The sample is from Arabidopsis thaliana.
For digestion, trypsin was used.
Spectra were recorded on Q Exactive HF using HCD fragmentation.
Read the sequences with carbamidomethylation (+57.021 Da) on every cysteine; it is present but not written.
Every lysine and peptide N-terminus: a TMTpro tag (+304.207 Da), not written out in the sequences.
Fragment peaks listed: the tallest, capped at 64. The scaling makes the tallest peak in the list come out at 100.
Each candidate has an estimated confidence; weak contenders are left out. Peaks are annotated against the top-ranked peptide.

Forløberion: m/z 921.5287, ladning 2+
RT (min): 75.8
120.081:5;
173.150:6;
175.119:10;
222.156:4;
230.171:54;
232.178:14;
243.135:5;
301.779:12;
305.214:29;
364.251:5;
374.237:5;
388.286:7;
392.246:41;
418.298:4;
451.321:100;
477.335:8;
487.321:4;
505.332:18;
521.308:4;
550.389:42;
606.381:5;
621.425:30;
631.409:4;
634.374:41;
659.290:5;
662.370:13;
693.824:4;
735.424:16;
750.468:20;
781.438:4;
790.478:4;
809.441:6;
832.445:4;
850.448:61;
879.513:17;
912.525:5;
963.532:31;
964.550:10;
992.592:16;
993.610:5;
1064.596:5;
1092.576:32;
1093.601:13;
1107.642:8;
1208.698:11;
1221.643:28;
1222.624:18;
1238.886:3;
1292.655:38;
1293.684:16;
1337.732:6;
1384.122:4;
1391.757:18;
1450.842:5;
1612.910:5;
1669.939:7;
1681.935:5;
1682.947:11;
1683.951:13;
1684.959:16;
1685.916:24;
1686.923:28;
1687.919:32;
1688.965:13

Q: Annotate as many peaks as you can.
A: 451.32 [y1+ +K], 550.39 [y2+ +V], 621.43 [y3+ +A], 750.47 [y4+ +E], 879.51 [y5+ +E], 992.59 [y6+ +L], 392.25 [b1+ +S], 505.33 [b2+ +L], 634.37 [b3+ +E], 735.42 [b4+ +T], 850.45 [b5+ +D], 963.53 [b6+ +L], 1092.58 [b7+ +E], 1292.66 [b9+ +EA], 487.32 [b2-H2O+], 832.45 [b5-H2O+], 364.25 [a1+], 477.34 [a2+], 606.38 [a3+], 912.53 [precursor-H2O++], 243.14 [internal LE], 305.21 [intact tag]

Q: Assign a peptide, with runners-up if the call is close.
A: SLETDLEEAVK
ID confidence: probable, 90%

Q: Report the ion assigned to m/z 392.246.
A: The m/z 392.246 peak is b1+, meaning the first residue (S), charge 1+.

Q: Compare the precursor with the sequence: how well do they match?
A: The error is +8.1 ppm, given a calculated m/z of 921.5212.

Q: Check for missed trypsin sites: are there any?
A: Zero missed sites.